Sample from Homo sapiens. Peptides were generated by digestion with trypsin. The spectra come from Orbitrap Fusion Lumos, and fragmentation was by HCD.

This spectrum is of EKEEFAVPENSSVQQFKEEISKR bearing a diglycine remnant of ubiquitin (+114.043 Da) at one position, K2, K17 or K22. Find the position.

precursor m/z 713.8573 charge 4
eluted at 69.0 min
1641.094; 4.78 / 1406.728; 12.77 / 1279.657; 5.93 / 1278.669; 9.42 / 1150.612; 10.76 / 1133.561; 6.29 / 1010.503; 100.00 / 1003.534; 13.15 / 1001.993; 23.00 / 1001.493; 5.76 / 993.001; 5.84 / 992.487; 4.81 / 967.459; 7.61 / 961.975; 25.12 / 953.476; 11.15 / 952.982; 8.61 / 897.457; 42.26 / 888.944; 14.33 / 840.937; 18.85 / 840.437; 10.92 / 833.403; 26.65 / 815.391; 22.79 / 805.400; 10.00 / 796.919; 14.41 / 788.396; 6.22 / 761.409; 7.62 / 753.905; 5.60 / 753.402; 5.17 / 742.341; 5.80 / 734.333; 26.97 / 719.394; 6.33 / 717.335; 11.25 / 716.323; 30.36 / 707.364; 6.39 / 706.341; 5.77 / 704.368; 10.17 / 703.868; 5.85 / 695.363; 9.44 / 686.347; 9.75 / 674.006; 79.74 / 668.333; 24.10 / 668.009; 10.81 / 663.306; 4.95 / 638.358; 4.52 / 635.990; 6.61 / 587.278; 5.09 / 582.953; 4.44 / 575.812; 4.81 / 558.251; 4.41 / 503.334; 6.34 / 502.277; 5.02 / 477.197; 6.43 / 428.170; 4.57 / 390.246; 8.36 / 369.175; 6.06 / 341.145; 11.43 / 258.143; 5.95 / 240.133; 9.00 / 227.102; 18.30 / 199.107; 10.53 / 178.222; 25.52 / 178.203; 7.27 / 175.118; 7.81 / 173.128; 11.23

Compatible with y3 at 390.246, y4 at 503.334 and y6 at 761.409: K17. Not compatible: K22. When tested against y16 3+ at 674.006, y14 2+ at 897.457 and y16 2+ at 1010.503, the placement at K17 holds and the placement at K2 does not. Assigned site K17: EKEEFAVPENSSVQQFK[+114.0429]EEISKR.

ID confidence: near certain, 99%
Fragment matches: 175.118 y1, 199.107 int(PE-CO), 227.102 int(PE), 240.133 b2-H2O, 258.143 b2, 341.145 int(PEN), 369.175 b3-H2O, 390.246 y3, 477.197 int(EEFA), 502.277 y7 2+, 503.334 y4, 575.812 y8 2+, 587.278 b10 2+, 663.306 b5, 674.006 y16 3+, 695.363 y10-NH3 2+, 703.868 y10 2+, 706.341 a6, 716.323 b6-H2O, 734.333 b6, 753.402 y11 2+, 753.905 y11 2+ 13C, 761.409 y6, 788.396 y12-NH3 2+, 796.919 y12 2+, 805.400 a7, 815.391 b7-H2O, 833.403 b7, 840.437 y13 2+, 840.937 y13 2+ 13C, 888.944 y14-NH3 2+, 897.457 y14 2+, 952.982 y15-H2O 2+, 953.476 y15-NH3 2+, 961.975 y15 2+, 1001.493 y16-H2O 2+, 1001.993 y16-NH3 2+, 1003.534 y7, 1010.503 y16 2+, 1150.612 y8, 1278.669 y9, 1406.728 y10